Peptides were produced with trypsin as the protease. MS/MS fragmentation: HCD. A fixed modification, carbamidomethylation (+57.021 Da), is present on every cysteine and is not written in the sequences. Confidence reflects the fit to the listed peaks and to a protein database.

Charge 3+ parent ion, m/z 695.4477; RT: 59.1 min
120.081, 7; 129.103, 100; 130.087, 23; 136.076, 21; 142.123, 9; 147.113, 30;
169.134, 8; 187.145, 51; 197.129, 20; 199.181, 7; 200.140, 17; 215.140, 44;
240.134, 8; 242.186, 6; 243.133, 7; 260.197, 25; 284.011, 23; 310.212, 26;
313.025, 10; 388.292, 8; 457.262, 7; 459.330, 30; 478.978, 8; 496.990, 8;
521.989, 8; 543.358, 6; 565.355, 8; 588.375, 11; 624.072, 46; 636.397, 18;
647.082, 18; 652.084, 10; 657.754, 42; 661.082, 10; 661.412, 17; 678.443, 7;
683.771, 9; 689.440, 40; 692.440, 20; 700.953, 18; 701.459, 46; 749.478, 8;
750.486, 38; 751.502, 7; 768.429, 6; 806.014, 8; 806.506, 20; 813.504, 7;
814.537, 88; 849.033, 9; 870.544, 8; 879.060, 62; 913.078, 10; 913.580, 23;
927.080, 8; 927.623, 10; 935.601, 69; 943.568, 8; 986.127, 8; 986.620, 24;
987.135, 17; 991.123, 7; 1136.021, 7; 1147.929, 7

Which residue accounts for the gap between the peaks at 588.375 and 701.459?
Gap 113.084: leucine or isoleucine (L/I), residue mass 113.084.

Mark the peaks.
129.103 [y1-18] | 814.537 [y7] | 935.601 [y16^2] | 879.060 [y15^2] | 187.145 [a2] | 624.072 [y16^3] | 701.459 [y6] | 215.140 [b2] | 657.754 [y17^3] | 689.440 [prec-18^3] | 750.486 [y13^2] | 459.330 [y4] | 147.113 [y1] | 310.212 [b3-18] | 260.197 [y2] | 130.087 [y1-17] | 197.129 [b2-18] | 692.440 [b12^2] | 700.953 [y12^2] | 200.140 [internal-AK] | 588.375 [y5] | 913.078 [b16^2] | 927.623 [y8] | 849.033 [b15^2] | 388.292 [y3] | 806.014 [y14-17^2] | 986.127 [y17^2] | 870.544 [y15-17^2] | 927.080 [y16-17^2] | 813.504 [b14^2] | 243.133 [internal-LE] | 120.081 [imm F] | 457.262 [b4] | 242.186 [y2-18]

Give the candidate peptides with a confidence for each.
LTLEKVFRGLLLLEAKLK (prob. 0.99)